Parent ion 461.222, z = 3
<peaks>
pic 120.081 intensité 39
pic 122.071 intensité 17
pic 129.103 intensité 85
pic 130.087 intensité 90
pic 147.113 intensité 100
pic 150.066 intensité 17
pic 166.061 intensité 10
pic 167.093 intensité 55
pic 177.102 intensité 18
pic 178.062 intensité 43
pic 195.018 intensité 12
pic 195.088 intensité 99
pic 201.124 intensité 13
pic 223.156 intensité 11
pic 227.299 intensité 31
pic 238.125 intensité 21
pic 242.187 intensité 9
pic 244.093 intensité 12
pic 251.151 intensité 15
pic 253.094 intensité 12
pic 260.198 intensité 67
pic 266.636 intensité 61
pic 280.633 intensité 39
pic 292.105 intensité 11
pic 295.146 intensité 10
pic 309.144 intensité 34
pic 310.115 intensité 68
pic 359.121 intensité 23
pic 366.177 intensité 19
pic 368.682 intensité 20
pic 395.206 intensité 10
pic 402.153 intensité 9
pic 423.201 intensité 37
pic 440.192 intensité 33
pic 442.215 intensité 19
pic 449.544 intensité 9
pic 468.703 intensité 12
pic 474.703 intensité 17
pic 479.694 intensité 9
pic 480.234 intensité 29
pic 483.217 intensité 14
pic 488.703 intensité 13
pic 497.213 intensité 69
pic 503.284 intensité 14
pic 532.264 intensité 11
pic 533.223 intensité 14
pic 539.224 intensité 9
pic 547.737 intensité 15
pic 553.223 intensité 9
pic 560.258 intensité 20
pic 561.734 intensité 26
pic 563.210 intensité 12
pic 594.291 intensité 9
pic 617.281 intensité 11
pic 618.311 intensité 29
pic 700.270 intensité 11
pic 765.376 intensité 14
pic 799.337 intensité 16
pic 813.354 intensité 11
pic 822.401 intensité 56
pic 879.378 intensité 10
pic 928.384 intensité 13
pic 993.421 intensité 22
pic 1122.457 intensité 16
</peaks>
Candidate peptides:
* GHDIHGFDNEIK - firm, 99%
Modifications: none | Calculated mass: 1380.6422 Da | Matched intensity: 74% | Bonds covered: 11 of 11 | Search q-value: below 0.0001 | Protein match: Probable disease resistance protein At5g45490 (At5g45490, Q9FHI7) | Location: 58-69 | Protein's organism: Arabidopsis thaliana | Order not shown by the fragments: none
Interpreted peaks:
y(1): 147.113
b(2): 195.088
y(1)-NH3: 130.087
y(1)-H2O: 129.103
b(9)++: 497.213
b(3): 310.115
y(2): 260.198
y(7): 822.401
a(2): 167.093
Imm-F: 120.081
b(5)++: 280.633
b(4): 423.201
b(6)++: 309.144
b(8)++: 440.192
y(8)++: 480.234
y(5): 618.311
b(10)++: 561.734
int DNE: 359.121
b(9): 993.421
b(5): 560.258
y(11)+++: 442.215
int HDI: 366.177
b(10): 1122.457
int IH: 251.151
y(6): 765.376
y(4): 503.284
b(9)-NH3++: 488.703
int HD: 253.094
int NE: 244.093
b(6): 617.281
b(3)-H2O: 292.105
a(5): 532.264
int IH-CO: 223.156
b(8): 879.378
a(4): 395.206
b(10)-NH3++: 553.223
y(2)-H2O: 242.187
y(10)++: 594.291

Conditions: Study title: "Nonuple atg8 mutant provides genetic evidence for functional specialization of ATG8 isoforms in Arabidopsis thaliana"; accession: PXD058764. Sample source (organism): Arabidopsis thaliana. Recorded for this sample: strain: Col-0; material: seedlings, 7-day-old; extract: streptavidin pull-down of biotinylated proteins, on-bead trypsin digest. The protease used was trypsin. Fragmentation was carried out by HCD, with Orbitrap Exploris 480 as the instrument.